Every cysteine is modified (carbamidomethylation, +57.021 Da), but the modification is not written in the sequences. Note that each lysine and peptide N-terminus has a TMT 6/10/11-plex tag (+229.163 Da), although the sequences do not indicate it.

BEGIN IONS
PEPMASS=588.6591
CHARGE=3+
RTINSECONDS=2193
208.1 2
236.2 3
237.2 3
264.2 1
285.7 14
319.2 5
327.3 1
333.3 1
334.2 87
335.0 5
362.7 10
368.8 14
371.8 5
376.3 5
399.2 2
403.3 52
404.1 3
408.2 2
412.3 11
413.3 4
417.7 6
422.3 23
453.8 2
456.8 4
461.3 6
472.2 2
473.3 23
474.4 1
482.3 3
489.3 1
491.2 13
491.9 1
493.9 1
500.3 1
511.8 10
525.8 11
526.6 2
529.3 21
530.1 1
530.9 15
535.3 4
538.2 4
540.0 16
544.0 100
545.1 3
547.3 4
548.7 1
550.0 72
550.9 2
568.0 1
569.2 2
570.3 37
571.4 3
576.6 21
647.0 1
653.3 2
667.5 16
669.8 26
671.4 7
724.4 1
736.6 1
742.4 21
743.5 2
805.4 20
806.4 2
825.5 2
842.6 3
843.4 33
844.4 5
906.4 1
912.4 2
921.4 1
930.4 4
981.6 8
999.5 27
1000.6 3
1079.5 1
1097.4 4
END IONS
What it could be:
* LVGATATSS(+79.97)PPPK | almost certain
Mods: phosphorylation on S9
Elemental formula: C70[13C]8H133N16[15N]2O25P
Theoretical neutral mass: 1762.9636 Da
Precursor error: -4.6 ppm
Intensity explained: 45%
Backbone bonds with an ion: 7 of 12
Protein: UAP56-interacting factor (FYTTD1, Q96QD9)
Neutral mass: 1762.955 Da
Explained peaks: 334.2 = y4++, 570.3 = y3 or b4, 843.4 = b7, 999.5 = b9-H3PO4, 422.3 = b7++, 473.3 = y2, 742.4 = b6, 667.5 = y4, 285.7 = y3++ or b4++, 368.8 = y5-H3PO4++, 412.3 = y6-H3PO4++, 362.7 = b6-H2O++, 511.8 = y7++, 671.4 = b5, 461.3 = y6++, 417.7 = y5++, 844.4 = b7 isotope, 376.3 = y1, 371.8 = b6++, 1097.4 = b9, 930.4 = b8, 456.8 = b8-H2O++, 547.3 = y8++, 1000.6 = b9-H3PO4 isotope, 743.5 = b6 isotope, 474.4 = y2 isotope, 921.4 = y6

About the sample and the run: Organism: Homo sapiens. Recorded for this sample: strain: HEK293T; material: cells; extract: phosphopeptide enrichment (Fe-NTA); fraction: 6. Protein cleavage by trypsin. Acquisition details: instrument Orbitrap Fusion Lumos, fragmentation CID. Fragments were measured at unit resolution, so match them within 0.5 m/z.